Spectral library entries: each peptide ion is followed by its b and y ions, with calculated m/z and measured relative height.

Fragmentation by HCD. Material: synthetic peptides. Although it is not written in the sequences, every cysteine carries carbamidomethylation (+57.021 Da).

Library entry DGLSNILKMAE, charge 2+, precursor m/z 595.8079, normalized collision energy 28
m/z=148.060 | RelativeIntensity=71 | label=y1
m/z=173.056 | RelativeIntensity=12 | label=b2
m/z=219.098 | RelativeIntensity=50 | label=y2
m/z=286.140 | RelativeIntensity=42 | label=b3
m/z=350.138 | RelativeIntensity=19 | label=y3
m/z=373.172 | RelativeIntensity=21 | label=b4
m/z=409.726 | RelativeIntensity=1 | label=y7++
m/z=421.243 | RelativeIntensity=10 | label=b8++
m/z=453.242 | RelativeIntensity=2 | label=y8++
m/z=478.233 | RelativeIntensity=65 | label=y4
m/z=486.763 | RelativeIntensity=3 | label=b9++
m/z=487.215 | RelativeIntensity=11 | label=b5
m/z=509.784 | RelativeIntensity=4 | label=y9++
m/z=522.281 | RelativeIntensity=4 | label=b10++
m/z=591.317 | RelativeIntensity=100 | label=y5
m/z=600.299 | RelativeIntensity=34 | label=b6
m/z=704.401 | RelativeIntensity=31 | label=y6
m/z=713.383 | RelativeIntensity=22 | label=b7
m/z=818.444 | RelativeIntensity=37 | label=y7
m/z=841.478 | RelativeIntensity=18 | label=b8
m/z=905.476 | RelativeIntensity=83 | label=y8
m/z=972.518 | RelativeIntensity=39 | label=b9
m/z=1018.560 | RelativeIntensity=2 | label=y9
m/z=1043.555 | RelativeIntensity=23 | label=b10

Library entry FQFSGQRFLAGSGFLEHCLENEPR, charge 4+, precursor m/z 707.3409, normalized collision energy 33
m/z=175.119 | RelativeIntensity=13 | label=y1
m/z=272.172 | RelativeIntensity=100 | label=y2
m/z=276.134 | RelativeIntensity=78 | label=b2
m/z=401.214 | RelativeIntensity=5 | label=y3
m/z=423.203 | RelativeIntensity=4 | label=b3
m/z=426.212 | RelativeIntensity=2 | label=b7++
m/z=515.257 | RelativeIntensity=18 | label=y4
m/z=527.740 | RelativeIntensity=40 | label=y8++
m/z=592.262 | RelativeIntensity=5 | label=y9++
m/z=620.317 | RelativeIntensity=1 | label=b11++
m/z=644.300 | RelativeIntensity=19 | label=y5
m/z=648.804 | RelativeIntensity=8 | label=y10++
m/z=692.344 | RelativeIntensity=2 | label=b13++
m/z=711.350 | RelativeIntensity=2 | label=y18+++
m/z=722.338 | RelativeIntensity=4 | label=y11++
m/z=750.849 | RelativeIntensity=5 | label=y12++
m/z=757.384 | RelativeIntensity=32 | label=y6
m/z=771.369 | RelativeIntensity=1 | label=b20+++
m/z=773.043 | RelativeIntensity=10 | label=y20+++
m/z=794.365 | RelativeIntensity=4 | label=y13++
m/z=802.054 | RelativeIntensity=30 | label=y21+++
m/z=822.875 | RelativeIntensity=10 | label=y14++
m/z=851.076 | RelativeIntensity=72 | label=y22+++
m/z=851.416 | RelativeIntensity=92 | label=b7
m/z=852.397 | RelativeIntensity=13 | label=b22+++
m/z=858.394 | RelativeIntensity=12 | label=y15++
m/z=893.763 | RelativeIntensity=5 | label=y23+++
m/z=914.936 | RelativeIntensity=2 | label=y16++
m/z=917.415 | RelativeIntensity=52 | label=y7
m/z=955.471 | RelativeIntensity=2 | label=b17++
m/z=988.470 | RelativeIntensity=2 | label=y17++
m/z=998.484 | RelativeIntensity=2 | label=b8
m/z=1054.474 | RelativeIntensity=32 | label=y8
m/z=1183.516 | RelativeIntensity=19 | label=y9
m/z=1296.600 | RelativeIntensity=5 | label=y10
m/z=1383.680 | RelativeIntensity=2 | label=b13

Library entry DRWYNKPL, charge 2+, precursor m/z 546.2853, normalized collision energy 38
m/z=229.155 | RelativeIntensity=100 | label=y2
m/z=272.135 | RelativeIntensity=15 | label=b2
m/z=357.250 | RelativeIntensity=3 | label=y3
m/z=458.215 | RelativeIntensity=8 | label=b3
m/z=480.738 | RelativeIntensity=5 | label=b7++
m/z=621.278 | RelativeIntensity=15 | label=b4
m/z=735.321 | RelativeIntensity=21 | label=b5
m/z=863.416 | RelativeIntensity=51 | label=b6

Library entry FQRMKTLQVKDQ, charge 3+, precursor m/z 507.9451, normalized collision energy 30
m/z=147.076 | RelativeIntensity=88 | label=y1
m/z=262.103 | RelativeIntensity=19 | label=y2
m/z=276.134 | RelativeIntensity=12 | label=b2
m/z=346.189 | RelativeIntensity=38 | label=b5++
m/z=390.198 | RelativeIntensity=44 | label=y3
m/z=396.713 | RelativeIntensity=81 | label=b6++
m/z=432.235 | RelativeIntensity=19 | label=b3
m/z=453.255 | RelativeIntensity=100 | label=b7++
m/z=489.267 | RelativeIntensity=56 | label=y4
m/z=517.284 | RelativeIntensity=31 | label=b8++
m/z=563.276 | RelativeIntensity=25 | label=b4
m/z=566.818 | RelativeIntensity=88 | label=b9++
m/z=617.325 | RelativeIntensity=50 | label=y5
m/z=623.850 | RelativeIntensity=19 | label=y10++
m/z=630.866 | RelativeIntensity=38 | label=b10++
m/z=687.880 | RelativeIntensity=19 | label=y11++
m/z=688.379 | RelativeIntensity=62 | label=b11++
m/z=691.371 | RelativeIntensity=94 | label=b5
m/z=730.409 | RelativeIntensity=31 | label=y6
m/z=792.419 | RelativeIntensity=19 | label=b6
m/z=831.457 | RelativeIntensity=19 | label=y7
m/z=905.503 | RelativeIntensity=6 | label=b7

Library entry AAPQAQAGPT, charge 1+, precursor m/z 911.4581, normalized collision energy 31
m/z=217.118 | RelativeIntensity=31 | label=y2
m/z=274.140 | RelativeIntensity=16 | label=y3
m/z=345.177 | RelativeIntensity=16 | label=y4
m/z=368.193 | RelativeIntensity=38 | label=b4
m/z=439.230 | RelativeIntensity=44 | label=b5
m/z=473.235 | RelativeIntensity=28 | label=y5
m/z=544.273 | RelativeIntensity=14 | label=y6
m/z=567.289 | RelativeIntensity=56 | label=b6
m/z=638.326 | RelativeIntensity=49 | label=b7
m/z=695.347 | RelativeIntensity=27 | label=b8
m/z=769.384 | RelativeIntensity=100 | label=y8

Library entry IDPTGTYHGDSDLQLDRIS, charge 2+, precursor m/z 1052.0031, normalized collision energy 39
m/z=110.071 | RelativeIntensity=73 | label=imm(H)
m/z=229.118 | RelativeIntensity=12 | label=b2
m/z=375.235 | RelativeIntensity=87 | label=y3
m/z=490.262 | RelativeIntensity=18 | label=y4
m/z=603.346 | RelativeIntensity=19 | label=y5
m/z=678.331 | RelativeIntensity=24 | label=y12++
m/z=731.405 | RelativeIntensity=18 | label=y6
m/z=810.387 | RelativeIntensity=7 | label=y14++
m/z=838.897 | RelativeIntensity=8 | label=y15++
m/z=844.489 | RelativeIntensity=82 | label=y7
m/z=889.421 | RelativeIntensity=7 | label=y16++
m/z=937.948 | RelativeIntensity=12 | label=y17++
m/z=959.516 | RelativeIntensity=12 | label=y8
m/z=1046.548 | RelativeIntensity=64 | label=y9
m/z=1161.575 | RelativeIntensity=17 | label=y10
m/z=1218.596 | RelativeIntensity=100 | label=y11
m/z=1355.655 | RelativeIntensity=46 | label=y12
m/z=1518.718 | RelativeIntensity=15 | label=y13
m/z=1676.787 | RelativeIntensity=8 | label=y15